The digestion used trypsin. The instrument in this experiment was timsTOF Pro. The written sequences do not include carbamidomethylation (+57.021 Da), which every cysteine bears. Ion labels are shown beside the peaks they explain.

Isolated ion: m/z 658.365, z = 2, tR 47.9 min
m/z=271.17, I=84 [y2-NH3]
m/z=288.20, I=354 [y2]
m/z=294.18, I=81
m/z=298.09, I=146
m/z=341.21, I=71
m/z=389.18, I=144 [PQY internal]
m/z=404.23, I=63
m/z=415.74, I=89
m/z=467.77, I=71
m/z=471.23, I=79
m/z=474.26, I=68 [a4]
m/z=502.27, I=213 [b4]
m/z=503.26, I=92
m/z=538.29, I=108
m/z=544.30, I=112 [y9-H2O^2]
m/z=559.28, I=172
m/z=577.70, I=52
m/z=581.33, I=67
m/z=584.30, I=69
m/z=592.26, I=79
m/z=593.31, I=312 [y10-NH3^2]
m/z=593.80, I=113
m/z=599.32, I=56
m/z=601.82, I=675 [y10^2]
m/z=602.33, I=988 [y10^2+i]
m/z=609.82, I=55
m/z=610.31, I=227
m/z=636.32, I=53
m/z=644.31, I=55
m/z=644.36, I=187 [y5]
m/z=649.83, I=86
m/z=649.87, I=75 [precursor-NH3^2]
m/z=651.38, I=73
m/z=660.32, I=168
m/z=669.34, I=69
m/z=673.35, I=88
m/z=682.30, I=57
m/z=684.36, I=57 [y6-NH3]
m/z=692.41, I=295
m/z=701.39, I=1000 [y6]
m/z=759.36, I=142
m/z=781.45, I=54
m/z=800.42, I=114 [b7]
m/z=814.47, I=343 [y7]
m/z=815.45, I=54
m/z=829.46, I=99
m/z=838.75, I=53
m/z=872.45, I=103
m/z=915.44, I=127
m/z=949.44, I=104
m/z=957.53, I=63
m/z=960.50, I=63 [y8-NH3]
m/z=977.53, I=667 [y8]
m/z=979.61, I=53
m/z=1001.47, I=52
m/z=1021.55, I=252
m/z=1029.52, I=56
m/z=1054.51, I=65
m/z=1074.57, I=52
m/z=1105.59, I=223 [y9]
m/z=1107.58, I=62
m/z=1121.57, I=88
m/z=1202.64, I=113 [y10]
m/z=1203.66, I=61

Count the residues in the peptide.
11 residues.

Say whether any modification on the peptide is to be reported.
No, nothing to report.

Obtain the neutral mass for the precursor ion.
In daltons, 1314.715, from (m/z − 1.00728) × 2.

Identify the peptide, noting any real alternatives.
IPQYLGQLDIR (0.99)

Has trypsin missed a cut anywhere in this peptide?
None.

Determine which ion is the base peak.
The peak at m/z 701.39 is y6: the last 6 residues (GQLDIR), charge 1+.

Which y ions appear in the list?
y2, y5, y6, y7, y8, y9 and y10.

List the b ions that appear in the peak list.
b4 and b7.